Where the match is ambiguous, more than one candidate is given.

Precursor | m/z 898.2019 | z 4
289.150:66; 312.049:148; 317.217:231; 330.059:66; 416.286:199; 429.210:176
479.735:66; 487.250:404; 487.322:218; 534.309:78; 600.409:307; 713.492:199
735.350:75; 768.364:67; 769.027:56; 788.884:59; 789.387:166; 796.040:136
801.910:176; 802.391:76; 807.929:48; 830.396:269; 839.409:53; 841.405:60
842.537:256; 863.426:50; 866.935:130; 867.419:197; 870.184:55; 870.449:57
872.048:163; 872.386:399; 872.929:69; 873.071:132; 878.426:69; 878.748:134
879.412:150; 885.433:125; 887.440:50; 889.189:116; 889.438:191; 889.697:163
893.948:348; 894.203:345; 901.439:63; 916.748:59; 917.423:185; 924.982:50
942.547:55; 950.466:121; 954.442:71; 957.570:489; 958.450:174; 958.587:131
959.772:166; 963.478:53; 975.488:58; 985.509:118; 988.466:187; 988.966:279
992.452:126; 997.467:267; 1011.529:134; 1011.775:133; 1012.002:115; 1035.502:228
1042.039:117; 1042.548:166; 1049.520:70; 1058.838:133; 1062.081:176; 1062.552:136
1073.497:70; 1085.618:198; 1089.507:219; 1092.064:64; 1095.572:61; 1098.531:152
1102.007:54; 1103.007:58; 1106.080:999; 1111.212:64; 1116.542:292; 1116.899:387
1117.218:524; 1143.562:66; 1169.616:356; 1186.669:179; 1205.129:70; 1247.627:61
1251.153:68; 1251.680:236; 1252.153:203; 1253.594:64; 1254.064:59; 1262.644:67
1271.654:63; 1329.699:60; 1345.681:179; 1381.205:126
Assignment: NKGEQTTAAGMYSETHRLPETTTQDELLAVVAK
Probability correct: 0.99
Mods: none
Chemical formula: C152H249N43O55S
Theoretical neutral mass: 3588.7730 Da
Precursor error: +1.5 ppm
Share of listed intensity explained: 38%
Backbone bonds with an ion: 18 of 32
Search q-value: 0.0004
From protein: Bifunctional protein FolD (folD, B8H4A3)
Protein positions: 54-86
Protein's organism: Caulobacter vibrioides
Observed mass: 3588.778 Da
Order not fixed by the main ion series: N1-K2, G3-E4, Q5-A8, S13-L18, P19-T21, V31-K33
Matched peaks:
mz,ion
317.217,y3
416.286,y4
487.322,y5
600.409,y6
713.492,y7
842.537,y8
957.570,y9
1085.618,y10
1186.669,y11
807.929,y15^2+
1169.616,y21^2+
1251.153,y22^2+
1116.542,y31^3+
429.210,b4
830.396,b8
901.439,b9
958.450,b10
479.735,b10^2+
1089.507,b11
988.466,b18^2+
768.364,b21^3+
878.426,b24^3+
916.748,b25^3+
959.772,b26^3+
997.467,b27^3+
1058.838,b29^3+
534.309,y10-18^2+
893.948,precursor-17^4+
894.203,precursor-17^4+ iso1
988.966,b18^2+ iso1

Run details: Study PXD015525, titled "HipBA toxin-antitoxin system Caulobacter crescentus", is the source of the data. The biological source of the sample is Caulobacter vibrioides NA1000. Digestion: trypsin. Instrument: Q Exactive; fragmentation: HCD.